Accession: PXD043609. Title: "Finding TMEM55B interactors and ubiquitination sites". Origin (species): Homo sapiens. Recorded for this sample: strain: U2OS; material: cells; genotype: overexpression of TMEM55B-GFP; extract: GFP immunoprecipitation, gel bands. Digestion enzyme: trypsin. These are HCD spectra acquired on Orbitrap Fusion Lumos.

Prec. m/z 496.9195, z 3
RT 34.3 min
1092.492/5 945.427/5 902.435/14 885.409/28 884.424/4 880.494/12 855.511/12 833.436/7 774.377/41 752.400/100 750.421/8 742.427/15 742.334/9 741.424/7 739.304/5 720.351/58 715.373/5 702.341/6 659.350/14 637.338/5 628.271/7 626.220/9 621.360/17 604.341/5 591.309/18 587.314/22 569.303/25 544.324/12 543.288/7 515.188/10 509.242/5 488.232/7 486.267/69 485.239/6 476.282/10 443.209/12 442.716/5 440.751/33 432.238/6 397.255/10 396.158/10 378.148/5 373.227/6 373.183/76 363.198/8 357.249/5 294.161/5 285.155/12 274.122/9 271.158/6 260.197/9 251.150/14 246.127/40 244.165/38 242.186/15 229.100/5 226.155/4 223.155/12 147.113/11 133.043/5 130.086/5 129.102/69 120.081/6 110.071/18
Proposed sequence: RTDLTQDDFHLK
Reliability: high
Alternatives: n/a
Formula: C64H101N19O22; Error: -0.1 ppm; From protein: Protein SAAL1 (SAAL1, Q96ER3); Position in protein: 383-394
Fragment annotation: 110.07 is imm H, 120.08 is imm F, 129.10 is y1-H2O, 130.09 is y1-NH3, 147.11 is y1, 242.19 is y2-H2O, 260.20 is y2, 285.16 is b5-H2O²⁺, 294.16 is b5²⁺, 373.18 is b3, 397.26 is y3, 442.72 is y7-H2O²⁺, 443.21 is y7-NH3²⁺, 486.27 is b4, 515.19 is internal-DDFH, 544.32 is y4, 569.30 is b5-H2O, 587.31 is b5, 659.35 is y5, 715.37 is b6, 774.38 is y6, 884.42 is y7-H2O, 885.41 is y7-NH3, 902.44 is y7, 945.43 is b8, 1092.49 is b9